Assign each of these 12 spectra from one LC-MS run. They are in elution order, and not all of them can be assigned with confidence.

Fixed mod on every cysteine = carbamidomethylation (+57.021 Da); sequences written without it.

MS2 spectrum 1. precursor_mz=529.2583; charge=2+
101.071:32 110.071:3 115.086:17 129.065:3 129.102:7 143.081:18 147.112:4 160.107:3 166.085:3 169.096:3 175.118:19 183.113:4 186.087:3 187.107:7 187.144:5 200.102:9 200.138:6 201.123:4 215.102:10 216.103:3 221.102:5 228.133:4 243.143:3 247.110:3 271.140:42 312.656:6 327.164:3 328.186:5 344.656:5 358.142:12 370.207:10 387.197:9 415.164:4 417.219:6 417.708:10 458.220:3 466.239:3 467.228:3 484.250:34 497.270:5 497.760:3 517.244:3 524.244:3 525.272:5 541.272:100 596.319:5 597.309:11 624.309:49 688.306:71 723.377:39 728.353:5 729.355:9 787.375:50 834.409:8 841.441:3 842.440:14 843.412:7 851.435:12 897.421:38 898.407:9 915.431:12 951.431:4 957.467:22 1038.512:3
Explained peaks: imm Q = 101.071 | a2+ = 115.086 | b2+ = 143.081 | y1+ = 175.118 | AQ internal = 200.102 | QV-CO internal = 200.138 | QV internal = 228.133 | a3+ = 243.143 | VM[Oxidation] internal = 247.110 | b3+ = 271.140 | y6-CH4SO++ = 312.656 | y6++ = 344.656 | b4+ = 370.207 | y3+ = 387.197 | y8++ = 458.220 | y4-H2O+ = 466.239 | y4-NH3+ = 467.228 | y4+ = 484.250 | b5+ = 517.244 | y5-NH3+ = 524.244 | y5+ = 541.272 | y6-CH4SO+ = 624.309 | y6+ = 688.306 | y7-CH4SO+ = 723.377 | y7+ = 787.375 | y8-CH4SO+ = 851.435 | y8-H2O+ = 897.421 | y8-NH3+ = 898.407 | y8+ = 915.431
Candidate peptides:
- AAQVM[Oxidation]GPPDR (0.99)
Modifications: oxidation on M5; Formula: C43H72N14O15S; Neutral mass: 1056.502 Da

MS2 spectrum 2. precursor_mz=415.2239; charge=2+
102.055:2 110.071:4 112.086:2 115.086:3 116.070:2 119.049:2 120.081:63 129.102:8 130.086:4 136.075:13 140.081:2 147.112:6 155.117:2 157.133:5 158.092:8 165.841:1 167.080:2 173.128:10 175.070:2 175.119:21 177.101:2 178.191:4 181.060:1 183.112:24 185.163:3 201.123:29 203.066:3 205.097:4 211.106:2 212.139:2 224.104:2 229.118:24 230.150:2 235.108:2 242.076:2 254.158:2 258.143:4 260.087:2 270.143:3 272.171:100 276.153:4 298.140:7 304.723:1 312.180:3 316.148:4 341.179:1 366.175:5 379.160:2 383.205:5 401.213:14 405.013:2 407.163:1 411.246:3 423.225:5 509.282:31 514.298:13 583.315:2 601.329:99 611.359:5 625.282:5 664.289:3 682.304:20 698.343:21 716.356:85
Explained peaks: imm E = 102.055 | imm R-NH3 = 112.086 | y1-NH3+ = 158.092 | DS-CO internal = 175.070 | y1+ = 175.119 | a2+ = 201.123 | DS internal = 203.066 | b2-H2O+ = 211.106 | b2+ = 229.118 | y2+ = 272.171 | b3-H2O+ = 298.140 | b3+ = 316.148 | y3-H2O+ = 383.205 | y3+ = 401.213 | y4+ = 514.298 | y5-H2O+ = 583.315 | y5+ = 601.329 | y6-H2O+ = 698.343 | y6+ = 716.356
Candidate peptides:
- LDSLEPR (0.99)
Modifications: none; Formula: C35H60N10O13; Neutral mass: 828.433 Da

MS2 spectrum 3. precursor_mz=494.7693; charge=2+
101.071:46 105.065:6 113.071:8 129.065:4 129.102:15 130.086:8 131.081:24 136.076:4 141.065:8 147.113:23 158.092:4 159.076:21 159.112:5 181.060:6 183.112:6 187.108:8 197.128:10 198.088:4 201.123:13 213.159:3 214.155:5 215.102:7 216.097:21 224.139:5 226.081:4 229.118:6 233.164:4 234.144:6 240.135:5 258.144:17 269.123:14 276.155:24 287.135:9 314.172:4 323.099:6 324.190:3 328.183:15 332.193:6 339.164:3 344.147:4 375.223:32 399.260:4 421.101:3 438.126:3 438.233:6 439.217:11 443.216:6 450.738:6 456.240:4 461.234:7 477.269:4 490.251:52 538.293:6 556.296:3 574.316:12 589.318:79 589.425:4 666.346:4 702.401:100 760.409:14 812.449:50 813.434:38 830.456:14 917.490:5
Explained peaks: imm Q = 101.071 | y1-H2O+ = 129.102 | y1-NH3+ = 130.086 | a2+ = 131.081 | b2-H2O+ = 141.065 | y1+ = 147.113 | b2+ = 159.076 | VD-CO internal = 187.108 | SQ-H2O internal = 198.088 | VE-CO internal = 201.123 | LV internal = 213.159 | VD internal = 215.102 | SQ internal = 216.097 | VE internal = 229.118 | y2-H2O+ = 258.144 | b3-H2O+ = 269.123 | y2+ = 276.155 | b3+ = 287.135 | VDV internal = 314.172 | DVE internal = 344.147 | y3+ = 375.223 | VDVE internal = 443.216 | y8-NH3++ = 450.738 | y4+ = 490.251 | y5+ = 589.318 | y6+ = 702.401 | y7-H2O+ = 812.449 | y7-NH3+ = 813.434 | y7+ = 830.456 | y8+ = 917.490
Candidate peptides:
- ASQLVDVEK (0.99)
Modifications: none; Formula: C42H73N11O16; Neutral mass: 987.524 Da

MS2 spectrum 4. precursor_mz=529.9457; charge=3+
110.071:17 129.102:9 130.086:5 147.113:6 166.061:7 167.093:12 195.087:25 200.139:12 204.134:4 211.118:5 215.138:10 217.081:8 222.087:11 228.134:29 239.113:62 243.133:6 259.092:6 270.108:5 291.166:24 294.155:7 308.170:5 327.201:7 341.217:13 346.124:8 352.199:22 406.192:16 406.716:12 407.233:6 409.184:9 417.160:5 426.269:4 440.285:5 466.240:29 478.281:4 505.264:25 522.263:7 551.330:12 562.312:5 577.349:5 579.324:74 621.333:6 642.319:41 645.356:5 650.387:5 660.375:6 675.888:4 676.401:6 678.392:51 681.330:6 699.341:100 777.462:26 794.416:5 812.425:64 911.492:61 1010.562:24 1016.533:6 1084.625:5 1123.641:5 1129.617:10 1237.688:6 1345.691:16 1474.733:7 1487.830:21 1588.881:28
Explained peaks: a2+ = 215.138 | b2+ = 243.133 | y5+ = 645.356 | precursor++ = 794.416 | y8+ = 1016.533 | y9+ = 1129.617 | y11+ = 1345.691 | y12+ = 1474.733
Candidate peptides:
- LESELENKDEILR (0.90)
Modifications: none; Formula: C67H114N18O26; Neutral mass: 1586.815 Da

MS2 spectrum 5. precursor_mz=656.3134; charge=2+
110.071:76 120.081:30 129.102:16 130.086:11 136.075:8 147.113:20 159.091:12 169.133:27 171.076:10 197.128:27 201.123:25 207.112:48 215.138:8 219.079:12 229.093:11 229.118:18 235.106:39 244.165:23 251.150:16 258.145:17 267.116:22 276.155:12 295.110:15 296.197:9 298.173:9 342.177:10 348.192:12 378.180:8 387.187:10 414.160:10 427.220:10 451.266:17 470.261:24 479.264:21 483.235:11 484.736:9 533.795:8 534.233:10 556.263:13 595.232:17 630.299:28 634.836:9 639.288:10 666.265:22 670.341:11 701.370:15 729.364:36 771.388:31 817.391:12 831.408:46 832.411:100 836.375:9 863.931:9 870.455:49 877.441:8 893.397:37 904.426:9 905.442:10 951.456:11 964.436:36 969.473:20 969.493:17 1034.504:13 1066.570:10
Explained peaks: imm F = 120.081 | y1-H2O+ = 129.102 | y1-NH3+ = 130.086 | y1+ = 147.113 | y2-NH3+ = 201.123 | a2+ = 207.112 | b2+ = 235.106 | b3+ = 348.192 | y3+ = 378.180 | y5+ = 595.232 | y6+ = 666.265 | y8+ = 836.375 | y9+ = 893.397 | y10+ = 964.436
Candidate peptides:
- SFLAGGIAGCCAK (0.99)
Modifications: only the fixed ones; Formula: C55H90N16O17S2; Neutral mass: 1310.612 Da

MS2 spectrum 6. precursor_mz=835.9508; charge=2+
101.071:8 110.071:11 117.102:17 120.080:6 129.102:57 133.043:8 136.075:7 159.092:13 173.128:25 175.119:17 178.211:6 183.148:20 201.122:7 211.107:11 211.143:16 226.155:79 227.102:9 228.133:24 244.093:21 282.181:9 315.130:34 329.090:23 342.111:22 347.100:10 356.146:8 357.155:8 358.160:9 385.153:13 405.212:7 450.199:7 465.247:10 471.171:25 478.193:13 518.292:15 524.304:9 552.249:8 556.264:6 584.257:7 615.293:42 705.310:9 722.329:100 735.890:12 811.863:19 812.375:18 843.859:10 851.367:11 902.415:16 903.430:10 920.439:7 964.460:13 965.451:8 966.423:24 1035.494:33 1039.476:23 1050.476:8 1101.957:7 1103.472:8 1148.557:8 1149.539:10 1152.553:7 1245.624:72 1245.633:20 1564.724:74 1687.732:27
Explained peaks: imm F = 120.080 | y1-H2O+ = 129.102 | imm C(cam) = 133.043 | a2+ = 173.128 | b2+ = 201.122 | PIA internal = 282.181 | y4+ = 465.247 | PIALE internal = 524.304 | y6-NH3+ = 705.310 | y6+ = 722.329 | y13++ = 735.890 | y7+ = 851.367 | y8+ = 964.460 | y9+ = 1035.494 | y10+ = 1148.557 | y11+ = 1245.633
Candidate peptides:
- TVPKPIALEPCFGNK (0.99)
Modifications: only the fixed ones; Formula: C76H123N19O21S; Neutral mass: 1669.887 Da

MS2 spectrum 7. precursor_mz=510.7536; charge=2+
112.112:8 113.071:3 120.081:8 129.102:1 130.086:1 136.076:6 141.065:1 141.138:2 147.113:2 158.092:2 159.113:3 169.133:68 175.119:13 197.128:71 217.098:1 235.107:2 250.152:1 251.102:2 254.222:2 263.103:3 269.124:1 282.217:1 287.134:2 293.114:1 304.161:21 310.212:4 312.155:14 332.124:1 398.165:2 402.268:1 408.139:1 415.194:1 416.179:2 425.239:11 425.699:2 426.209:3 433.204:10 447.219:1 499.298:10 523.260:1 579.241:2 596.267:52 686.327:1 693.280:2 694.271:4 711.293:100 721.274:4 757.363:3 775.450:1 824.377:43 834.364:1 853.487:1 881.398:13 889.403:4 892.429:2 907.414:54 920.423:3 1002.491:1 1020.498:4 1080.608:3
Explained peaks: imm Y = 136.076 | y1-NH3+ = 158.092 | y1+ = 175.119 | a3+ = 282.217 | y2-NH3+ = 287.134 | y2+ = 304.161 | b3+ = 310.212 | YED internal = 408.139 | y5-H2O+ = 693.280 | y5-NH3+ = 694.271 | y5+ = 711.293 | y7-H2O+ = 889.403 | y7+ = 907.414 | precursor+ = 1020.498
Candidate peptides:
- IPVYEDER (0.55)
- IPVYDEER (0.35)
Neutral mass: 1019.493 Da

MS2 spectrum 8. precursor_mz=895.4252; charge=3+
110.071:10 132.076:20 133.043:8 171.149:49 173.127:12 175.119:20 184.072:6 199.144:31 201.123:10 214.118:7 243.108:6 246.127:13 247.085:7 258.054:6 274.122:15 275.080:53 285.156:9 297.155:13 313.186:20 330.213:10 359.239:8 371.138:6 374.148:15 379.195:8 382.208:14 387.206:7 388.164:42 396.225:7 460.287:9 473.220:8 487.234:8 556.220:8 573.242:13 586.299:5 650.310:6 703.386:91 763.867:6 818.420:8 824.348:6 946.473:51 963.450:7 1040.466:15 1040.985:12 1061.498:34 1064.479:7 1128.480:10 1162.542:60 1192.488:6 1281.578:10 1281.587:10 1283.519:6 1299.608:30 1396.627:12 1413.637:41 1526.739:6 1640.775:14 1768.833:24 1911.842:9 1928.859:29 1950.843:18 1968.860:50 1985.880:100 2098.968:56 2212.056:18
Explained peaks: imm H = 110.071 | imm C(cam) = 133.043 | a2+ = 171.149 | y1+ = 175.119 | b2+ = 199.144 | VN internal = 214.118 | GAN internal = 243.108 | CL-CO internal = 246.127 | NC-CO internal = 247.085 | CL internal = 274.122 | NC internal = 275.080 | b3+ = 313.186 | y3+ = 359.239 | VNC internal = 374.148 | CLI internal = 387.206 | NCL internal = 388.164 | y4+ = 460.287 | b4+ = 473.220 | VNCL internal = 487.234 | b5+ = 586.299 | y11++ = 650.310 | y6+ = 703.386 | y13++ = 763.867 | y7+ = 818.420 | y8+ = 946.473 | y19-H2O++ = 1040.985 | y9+ = 1061.498 | y10+ = 1162.542 | y11-H2O+ = 1281.587 | y11+ = 1299.608 | y12-NH3+ = 1396.627 | y12+ = 1413.637 | y13+ = 1526.739 | y14+ = 1640.775 | y16+ = 1768.833 | y17-NH3+ = 1911.842 | y17+ = 1928.859 | y18-NH3+ = 1968.860 | y18+ = 1985.880 | y19+ = 2098.968 | y20+ = 2212.056
Candidate peptides:
- VVNCLIGCGANINHTDQDGWTALR (0.99)
Modifications: only the fixed ones; Formula: C112H178N36O37S2; Neutral mass: 2683.254 Da

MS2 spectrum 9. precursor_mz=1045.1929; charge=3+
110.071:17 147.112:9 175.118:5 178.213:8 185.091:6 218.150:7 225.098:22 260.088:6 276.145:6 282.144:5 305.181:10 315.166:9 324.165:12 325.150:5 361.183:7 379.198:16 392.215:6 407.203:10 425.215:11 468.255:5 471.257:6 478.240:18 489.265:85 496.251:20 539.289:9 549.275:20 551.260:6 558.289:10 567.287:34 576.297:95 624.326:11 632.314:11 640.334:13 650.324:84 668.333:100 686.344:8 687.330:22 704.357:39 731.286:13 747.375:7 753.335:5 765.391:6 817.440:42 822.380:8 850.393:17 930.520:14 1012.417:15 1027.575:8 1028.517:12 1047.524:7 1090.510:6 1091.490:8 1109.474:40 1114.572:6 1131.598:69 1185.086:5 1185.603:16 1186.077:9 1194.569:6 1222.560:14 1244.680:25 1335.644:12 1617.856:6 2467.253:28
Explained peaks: imm H = 110.071 | y1+ = 147.112 | PS internal = 185.091 | y2+ = 218.150 | b2+ = 225.098 | SGD internal = 260.088 | PPS internal = 282.144 | y3+ = 305.181 | LSN internal = 315.166 | b3+ = 324.165 | PPPS internal = 379.198 | y4+ = 392.215 | b4-H2O+ = 407.203 | b4+ = 425.215 | a5+ = 468.255 | y5-H2O+ = 471.257 | b5-H2O+ = 478.240 | y5+ = 489.265 | b5+ = 496.251 | a6+ = 539.289 | b6-H2O+ = 549.275 | y6-H2O+ = 558.289 | b6+ = 567.287 | y6+ = 576.297 | b7-H2O+ = 650.324 | b7+ = 668.333 | y7-H2O+ = 686.344 | y7-NH3+ = 687.330 | y7+ = 704.357 | b8-H2O+ = 747.375 | b8+ = 765.391 | y8+ = 817.440 | b18-H2O++ = 822.380 | y9+ = 930.520 | b11-H2O+ = 1028.517 | y11-NH3+ = 1114.572 | y11+ = 1131.598 | y24++ = 1185.086 | y12+ = 1244.680
Candidate peptides:
- HSVTAATPPPSPTSGESGDLLSNLLQSPSSAK (0.99)
Modifications: none; Formula: C133H217N37O50; Neutral mass: 3132.557 Da

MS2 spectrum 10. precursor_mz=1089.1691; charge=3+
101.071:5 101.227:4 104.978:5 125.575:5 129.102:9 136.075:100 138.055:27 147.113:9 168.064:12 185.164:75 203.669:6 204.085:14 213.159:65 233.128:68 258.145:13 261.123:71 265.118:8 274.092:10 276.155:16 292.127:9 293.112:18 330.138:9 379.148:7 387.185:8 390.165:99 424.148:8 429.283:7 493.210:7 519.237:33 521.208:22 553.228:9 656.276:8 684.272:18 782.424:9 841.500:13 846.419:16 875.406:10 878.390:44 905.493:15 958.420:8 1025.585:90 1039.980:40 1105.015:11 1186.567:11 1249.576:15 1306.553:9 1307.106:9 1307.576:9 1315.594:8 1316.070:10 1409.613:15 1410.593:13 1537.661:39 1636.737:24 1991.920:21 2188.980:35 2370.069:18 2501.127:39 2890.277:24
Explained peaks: imm Q = 101.071 | y1-H2O+ = 129.102 | imm Y = 136.075 | y1+ = 147.113 | a2+ = 185.164 | b2+ = 213.159 | YP-CO internal = 233.128 | y2-H2O+ = 258.145 | YP internal = 261.123 | YE-CO internal = 265.118 | y2+ = 276.155 | YQ internal = 292.127 | YE internal = 293.112 | SGAN internal = 330.138 | y3-H2O+ = 387.185 | PYE internal = 390.165 | y4+ = 519.237 | PYEM internal = 521.208 | YPYE internal = 553.228 | PYEMY internal = 684.272 | y14++ = 875.406 | y7+ = 878.390 | y18++ = 1039.980 | y10+ = 1249.576 | y22++ = 1315.594 | y11+ = 1409.613 | y12+ = 1537.661 | y13+ = 1636.737 | y17+ = 1991.920 | y19-H2O+ = 2188.980 | y20+ = 2370.069 | y21+ = 2501.127 | y24+ = 2890.277
Candidate peptides:
- IVYPYEMYQSGANLVQCNTRPFDNEEK (0.99)
Modifications: only the fixed ones; Formula: C143H213N37O47S2; Neutral mass: 3264.485 Da

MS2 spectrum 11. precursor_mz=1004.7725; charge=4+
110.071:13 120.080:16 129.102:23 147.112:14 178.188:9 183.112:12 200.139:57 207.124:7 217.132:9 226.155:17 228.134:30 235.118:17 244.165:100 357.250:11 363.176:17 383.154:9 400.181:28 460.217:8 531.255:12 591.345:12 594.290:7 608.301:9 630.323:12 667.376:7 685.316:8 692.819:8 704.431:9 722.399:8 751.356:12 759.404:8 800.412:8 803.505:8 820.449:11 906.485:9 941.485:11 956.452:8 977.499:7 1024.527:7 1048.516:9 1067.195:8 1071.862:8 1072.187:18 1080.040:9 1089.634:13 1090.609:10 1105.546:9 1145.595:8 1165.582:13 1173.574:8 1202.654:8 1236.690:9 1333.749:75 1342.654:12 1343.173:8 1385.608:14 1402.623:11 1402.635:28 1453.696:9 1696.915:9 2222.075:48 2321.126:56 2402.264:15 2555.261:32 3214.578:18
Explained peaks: imm H = 110.071 | imm F = 120.080 | y1-H2O+ = 129.102 | y1+ = 147.112 | a2+ = 200.139 | PH-CO internal = 207.124 | y2-H2O+ = 226.155 | b2+ = 228.134 | PH internal = 235.118 | y2+ = 244.165 | y3+ = 357.250 | PHQ internal = 363.176 | b4-NH3+ = 383.154 | b4+ = 400.181 | QPFS internal = 460.217 | PFSQA internal = 531.255 | y5+ = 591.345 | PFSQAV internal = 630.323 | y12++ = 667.376 | b7+ = 685.316 | b13-H2O++ = 692.819 | y6+ = 704.431 | y13-H2O++ = 722.399 | b14++ = 751.356 | y7+ = 803.505 | b29+++ = 1071.862 | y19-NH3++ = 1080.040 | y10+ = 1089.634 | y11+ = 1236.690 | y12+ = 1333.749 | b13-NH3+ = 1385.608 | b13+ = 1402.635 | b20+ = 2222.075 | b21+ = 2321.126 | y21+ = 2402.264 | b23+ = 2555.261
Candidate peptides:
- NLGDVGEKETETEVLLLEHDVPHQPFSQAVLSFLPK (0.99)
Modifications: none; Formula: C181H283N45O58; Neutral mass: 4015.061 Da

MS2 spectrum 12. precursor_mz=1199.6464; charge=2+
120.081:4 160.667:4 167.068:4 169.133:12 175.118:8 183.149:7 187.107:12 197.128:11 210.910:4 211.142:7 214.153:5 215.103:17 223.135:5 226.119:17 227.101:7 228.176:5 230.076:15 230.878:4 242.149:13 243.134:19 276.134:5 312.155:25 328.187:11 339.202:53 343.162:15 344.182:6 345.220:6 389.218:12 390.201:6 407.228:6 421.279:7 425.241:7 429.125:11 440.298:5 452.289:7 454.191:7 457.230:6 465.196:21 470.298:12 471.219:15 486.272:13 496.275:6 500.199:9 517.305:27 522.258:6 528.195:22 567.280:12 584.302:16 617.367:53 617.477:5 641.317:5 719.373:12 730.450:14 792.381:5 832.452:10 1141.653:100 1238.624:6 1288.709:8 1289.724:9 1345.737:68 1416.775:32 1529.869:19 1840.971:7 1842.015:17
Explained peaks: imm F = 120.081 | y1+ = 175.118 | a2+ = 187.107 | b2+ = 215.103 | LAG internal = 242.149 | AGF internal = 276.134 | PVD internal = 312.155 | b3+ = 328.187 | LET internal = 344.182 | y3+ = 345.220 | LAGF internal = 389.218 | PVDL internal = 425.241 | b4+ = 457.230 | PVDLA internal = 496.275 | y5+ = 517.305 | y7+ = 719.373 | y8+ = 832.452 | y11+ = 1141.653 | y12+ = 1288.709 | y13+ = 1345.737 | y14+ = 1416.775 | y15+ = 1529.869
Candidate peptides:
- DVLETPVDLAGFPVLLSDTAGLR (0.99)
Modifications: none; Formula: C108H176N26O35; Neutral mass: 2397.278 Da

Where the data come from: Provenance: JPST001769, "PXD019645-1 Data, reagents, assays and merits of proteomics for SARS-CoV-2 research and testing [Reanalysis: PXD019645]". The digestion used trypsin. MS instrument: Orbitrap Fusion Lumos.